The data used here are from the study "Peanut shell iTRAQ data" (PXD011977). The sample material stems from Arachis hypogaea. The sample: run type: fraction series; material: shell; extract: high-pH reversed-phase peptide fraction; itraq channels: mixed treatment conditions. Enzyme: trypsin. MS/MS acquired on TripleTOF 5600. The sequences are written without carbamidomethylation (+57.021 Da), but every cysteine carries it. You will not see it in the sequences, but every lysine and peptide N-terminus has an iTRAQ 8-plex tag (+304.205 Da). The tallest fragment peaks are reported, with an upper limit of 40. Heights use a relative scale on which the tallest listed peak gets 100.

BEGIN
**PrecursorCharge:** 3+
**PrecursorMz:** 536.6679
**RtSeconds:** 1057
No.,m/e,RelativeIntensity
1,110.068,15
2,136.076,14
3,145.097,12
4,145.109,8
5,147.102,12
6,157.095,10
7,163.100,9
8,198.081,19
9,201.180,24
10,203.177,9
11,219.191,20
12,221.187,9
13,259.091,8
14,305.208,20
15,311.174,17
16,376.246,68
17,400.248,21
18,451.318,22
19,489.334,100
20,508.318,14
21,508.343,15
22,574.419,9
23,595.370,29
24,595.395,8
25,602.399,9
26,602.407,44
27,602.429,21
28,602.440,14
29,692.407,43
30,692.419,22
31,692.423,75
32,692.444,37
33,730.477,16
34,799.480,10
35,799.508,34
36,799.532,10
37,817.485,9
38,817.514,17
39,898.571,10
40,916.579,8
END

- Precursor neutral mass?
  The expression (m/z − 1.00728) × 3 evaluates to 1606.982 Da.

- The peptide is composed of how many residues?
  Peptide length = 10 residues.

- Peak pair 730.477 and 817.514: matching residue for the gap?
  The match is serine (S): gap 87.037, residue mass 87.032.

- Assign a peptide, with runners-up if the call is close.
  ALLQSVPSGK, confident, 99%

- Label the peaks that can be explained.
  451.318 y1
508.343 y2
595.370 y3
692.423 y4
376.246 b1
489.334 b2
730.477 b4
817.514 b5
916.579 b6
799.508 b5-H2O
898.571 b6-H2O
574.419 a3

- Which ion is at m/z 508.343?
  m/z 508.343, ion y2, the last 2 residues (GK), charge 1+.